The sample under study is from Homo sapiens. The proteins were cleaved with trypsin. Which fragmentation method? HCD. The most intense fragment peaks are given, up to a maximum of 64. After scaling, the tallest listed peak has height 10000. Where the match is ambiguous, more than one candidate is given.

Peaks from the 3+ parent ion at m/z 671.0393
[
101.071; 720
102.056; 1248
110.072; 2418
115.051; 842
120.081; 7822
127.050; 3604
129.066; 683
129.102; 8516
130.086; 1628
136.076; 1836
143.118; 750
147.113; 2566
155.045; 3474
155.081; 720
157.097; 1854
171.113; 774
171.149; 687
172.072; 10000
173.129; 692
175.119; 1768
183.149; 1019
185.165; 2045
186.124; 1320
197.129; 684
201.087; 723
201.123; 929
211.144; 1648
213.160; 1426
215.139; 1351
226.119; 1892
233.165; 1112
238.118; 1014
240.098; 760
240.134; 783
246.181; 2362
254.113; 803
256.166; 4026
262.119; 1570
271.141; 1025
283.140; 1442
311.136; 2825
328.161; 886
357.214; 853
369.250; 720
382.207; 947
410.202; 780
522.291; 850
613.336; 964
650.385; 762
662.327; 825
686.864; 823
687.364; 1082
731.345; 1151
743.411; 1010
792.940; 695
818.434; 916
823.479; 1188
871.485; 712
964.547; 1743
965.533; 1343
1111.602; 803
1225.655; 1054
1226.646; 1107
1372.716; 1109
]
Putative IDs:
- GNVGVVLFNFGKEKFEVK (99%)
Intensity explained: 65%
Organism: Homo sapiens
Measured neutral mass: 2010.096 Da
Peak labels: 147.113 is y(1)+ +K | 246.181 is y(2)+ +V | 522.291 is y(4)+ +FE | 650.385 is y(5)+ +K | 964.547 is y(8)+ +GKE | 1111.602 is y(9)+ +F | 1225.655 is y(10)+ +N | 613.336 is y(10)++ | 1372.716 is y(11)+ +F | 686.864 is y(11)++ | 743.411 is y(12)++ +L | 792.940 is y(13)++ +V | 172.072 is b(2)+ +GN | 271.141 is b(3)+ +V | 328.161 is b(4)+ +G | 129.102 is y(1)-H2O+ | 130.086 is y(1)-NH3+ | 357.214 is y(3)-H2O+ | 155.045 is b(2)-NH3+ | 254.113 is b(3)-NH3+ | 311.136 is b(4)-NH3+ | 410.202 is b(5)-NH3+ | 157.097 is VG internal | 185.165 is VL-CO internal | 186.124 is GK internal | 213.160 is VL internal | 256.166 is VGV internal | 262.119 is FN internal | 369.250 is GVVL internal | 102.056 is immonium E | 120.081 is immonium F | 687.364 is y(11)++ iso1